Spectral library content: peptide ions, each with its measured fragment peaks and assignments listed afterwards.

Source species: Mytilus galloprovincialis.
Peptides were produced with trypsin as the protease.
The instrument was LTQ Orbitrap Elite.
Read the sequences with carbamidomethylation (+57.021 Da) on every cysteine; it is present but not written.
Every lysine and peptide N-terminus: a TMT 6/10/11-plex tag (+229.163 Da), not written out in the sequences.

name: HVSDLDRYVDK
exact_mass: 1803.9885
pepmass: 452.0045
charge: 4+
peak_mz: [102.055, 110.071, 112.087, 120.081, 136.076, 173.150, 175.119, 176.160, 188.160, 201.124, 229.119, 230.170, 248.182, 251.248, 255.109, 255.262, 257.256, 261.269, 339.234, 349.306, 366.226, 367.230, 376.276, 418.172, 447.313, 466.297, 469.530, 491.304, 569.828, 587.278, 590.372, 668.359, 670.358, 753.437, 762.377, 780.389, 821.413, 849.408, 870.447, 877.405, 892.516, 964.438, 979.511, 982.445, 982.529, 1000.377, 1007.534, 1094.541, 1096.547, 1098.544, 1146.636, 1167.570, 1181.571, 1182.574, 1184.587, 1191.360, 1215.599, 1226.497, 1250.095, 1340.253, 1471.705, 1721.685, 1722.627, 1796.223]
RelativeIntensity: [2, 14, 3, 3, 9, 5, 3, 4, 3, 5, 2, 60, 6, 39, 5, 33, 25, 41, 23, 5, 3, 100, 29, 2, 6, 6, 2, 22, 3, 2, 13, 11, 3, 15, 4, 2, 3, 3, 2, 5, 2, 8, 4, 5, 5, 2, 7, 7, 4, 2, 2, 3, 5, 8, 15, 2, 2, 2, 2, 2, 2, 5, 3, 3]
label: [null, "imm H", "imm R-NH3", null, "imm Y", null, null, null, null, "internal DL-CO", "internal DL", "tag ion", null, null, null, null, null, null, "a1", null, null, "b1", "y1", null, null, "b2", null, "y2", null, null, "y3", "b4", "y9++", "y4", null, null, null, null, null, null, "y5-NH3", null, null, null, null, null, "y6-NH3", null, null, null, null, null, null, null, null, null, null, null, null, null, null, null, null, null]
ID confidence: 99%

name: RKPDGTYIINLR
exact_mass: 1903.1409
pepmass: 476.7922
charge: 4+
peak_mz: [110.071, 112.087, 115.087, 116.071, 120.081, 132.142, 136.076, 158.092, 175.119, 200.139, 228.134, 230.170, 248.181, 249.160, 251.248, 253.242, 255.249, 257.255, 261.269, 271.177, 281.161, 288.203, 330.271, 341.219, 349.245, 367.208, 368.194, 376.275, 377.239, 385.220, 402.246, 413.215, 463.308, 481.277, 483.288, 490.325, 498.303, 515.330, 523.344, 557.344, 576.392, 595.367, 622.413, 628.414, 636.893, 640.475, 723.461, 791.478, 794.501, 795.501, 797.506, 928.561, 929.598, 949.545, 952.632, 1085.684, 1094.621, 1095.664, 1113.666, 1248.751, 1276.743, 1405.814, 1427.965, 1479.120]
RelativeIntensity: [4, 3, 3, 3, 5, 3, 62, 8, 30, 12, 13, 36, 4, 3, 65, 56, 6, 67, 85, 9, 4, 7, 3, 4, 4, 3, 4, 14, 6, 17, 44, 5, 8, 3, 5, 4, 6, 100, 6, 3, 10, 3, 3, 42, 3, 3, 6, 10, 15, 40, 16, 3, 5, 31, 23, 9, 4, 6, 4, 17, 11, 3, 3, 3]
label: [null, "imm R-NH3", null, null, null, null, "imm Y", "y1-NH3", "y1", null, null, "tag ion", null, null, null, null, null, null, null, "y2-NH3", null, "y2", null, "internal IIN", null, null, null, null, null, "y3-NH3", "y3", null, null, null, null, null, "y4-NH3", "y4", null, "b6++", null, null, null, "y5", null, null, null, "y6", null, null, null, null, null, "y8", null, null, null, "b6-H2O", null, "a7", "b7", null, null, null]
ID confidence: 99%

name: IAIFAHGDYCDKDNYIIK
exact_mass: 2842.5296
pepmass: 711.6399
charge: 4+
peak_mz: [110.071, 120.080, 136.076, 209.103, 230.170, 251.247, 253.241, 253.254, 257.254, 259.261, 261.268, 310.114, 315.258, 343.254, 376.275, 386.294, 414.292, 444.264, 489.359, 492.266, 499.379, 505.316, 527.375, 557.349, 572.398, 602.443, 604.385, 628.386, 641.357, 646.443, 660.424, 674.443, 717.483, 735.427, 745.480, 765.504, 807.489, 852.535, 863.477, 867.583, 869.468, 879.547, 882.539, 978.507, 982.501, 994.566, 1078.561, 1083.450, 1257.076, 1265.792, 1332.549, 1360.556, 1448.461, 1463.414, 1473.654, 1484.979, 1609.657, 1631.818, 1633.828, 1635.805, 1749.854, 1803.852, 1805.852, 1807.854]
RelativeIntensity: [100, 23, 10, 4, 45, 72, 69, 5, 60, 6, 89, 6, 5, 13, 32, 4, 39, 15, 40, 4, 5, 7, 61, 4, 12, 17, 5, 5, 5, 8, 7, 79, 9, 6, 84, 8, 7, 8, 6, 12, 4, 8, 6, 5, 5, 5, 4, 12, 4, 4, 6, 11, 4, 6, 5, 4, 4, 4, 5, 4, 4, 8, 8, 10]
label: ["imm H", "imm F", "imm Y", "internal AH", "tag ion", null, null, null, null, null, null, "internal HGD", "a1", "b1", "y1", "a2", "b2", null, "y2", null, "a3", null, "b3", null, null, "y3", null, null, null, "a4", null, "b4", "a5", null, "b5", "y4", null, null, null, null, null, "y5", "b6", null, null, null, null, null, null, null, null, null, null, null, null, null, null, null, null, null, null, null, null, null]
ID confidence: 99%

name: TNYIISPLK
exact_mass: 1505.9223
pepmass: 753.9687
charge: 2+
peak_mz: [110.071, 136.076, 173.150, 176.159, 186.153, 188.160, 230.170, 248.181, 250.119, 253.242, 255.250, 257.255, 261.269, 277.154, 278.114, 287.192, 303.223, 330.271, 331.218, 349.304, 376.276, 379.161, 391.199, 417.267, 437.301, 446.265, 489.360, 580.330, 586.413, 608.325, 673.446, 678.765, 693.415, 720.420, 721.410, 786.528, 806.495, 834.493, 877.534, 893.526, 899.609, 903.517, 921.525, 929.046, 1062.676, 1073.662, 1131.653, 1174.426, 1177.716, 1277.766, 1296.048, 1331.795, 1332.775, 1347.161, 1348.793, 1349.804, 1351.810, 1353.798, 1429.980, 1435.831, 1439.725, 1483.127, 1485.508, 1506.923]
RelativeIntensity: [5, 5, 3, 2, 3, 4, 53, 2, 3, 100, 6, 79, 85, 2, 5, 4, 8, 2, 13, 3, 24, 2, 3, 4, 2, 3, 4, 34, 55, 57, 45, 2, 21, 3, 55, 27, 4, 32, 3, 3, 9, 10, 28, 2, 3, 2, 4, 2, 3, 4, 2, 2, 3, 2, 4, 28, 10, 4, 2, 2, 2, 2, 2, 9]
label: [null, "imm Y", null, null, null, null, "tag ion", null, "internal NY-CO", null, null, null, null, "internal YI", "internal NY", null, "a1", null, "b1", null, "y1", null, "internal NYI", "a2", null, null, "y2", "a3", "y3", "b3", "y4", null, "a4", null, "b4", "y5", "a5", "b5", null, "a6", "y6", "b6-H2O", "b6", null, "y7", null, "b8", null, null, null, null, null, null, null, null, null, null, null, null, null, null, null, null, "precursor"]
ID confidence: 99%

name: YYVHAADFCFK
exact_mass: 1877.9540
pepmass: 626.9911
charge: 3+
peak_mz: [110.071, 120.081, 132.141, 133.043, 136.076, 173.149, 175.119, 176.160, 188.159, 193.097, 230.170, 251.247, 255.261, 257.255, 258.108, 259.262, 261.269, 276.135, 277.155, 330.272, 343.255, 345.197, 365.239, 376.276, 393.234, 400.276, 474.294, 475.344, 489.359, 523.344, 528.301, 556.297, 587.378, 593.315, 604.999, 655.365, 683.374, 716.425, 764.429, 772.514, 830.447, 896.548, 909.537, 929.193, 945.468, 1016.505, 1049.530, 1060.694, 1074.627, 1087.541, 1095.635, 1096.626, 1097.610, 1100.626, 1165.106, 1283.816, 1289.308, 1392.159, 1534.531, 1538.333, 1549.223, 1859.817, 1869.715, 1872.526]
RelativeIntensity: [86, 10, 3, 2, 6, 4, 3, 3, 2, 3, 48, 74, 67, 59, 3, 4, 83, 3, 2, 3, 3, 5, 2, 27, 12, 3, 3, 3, 5, 18, 7, 52, 3, 3, 2, 100, 18, 5, 3, 2, 13, 2, 3, 2, 6, 12, 3, 3, 3, 5, 2, 10, 19, 4, 2, 2, 2, 2, 4, 3, 3, 3, 3, 3]
label: ["imm H", "imm F", null, "imm C(cam)", "imm Y", null, null, null, null, null, "tag ion", null, null, null, "internal AAD", null, null, null, null, null, null, null, "a1", "y1", "b1", null, null, null, null, "y2", "a2", "b2", null, null, null, "b3", "y3", null, null, null, "y4", null, null, null, "y5", "y6", "b7", null, null, "y7", null, null, null, null, null, null, null, null, null, null, null, null, null, null]
ID confidence: 99%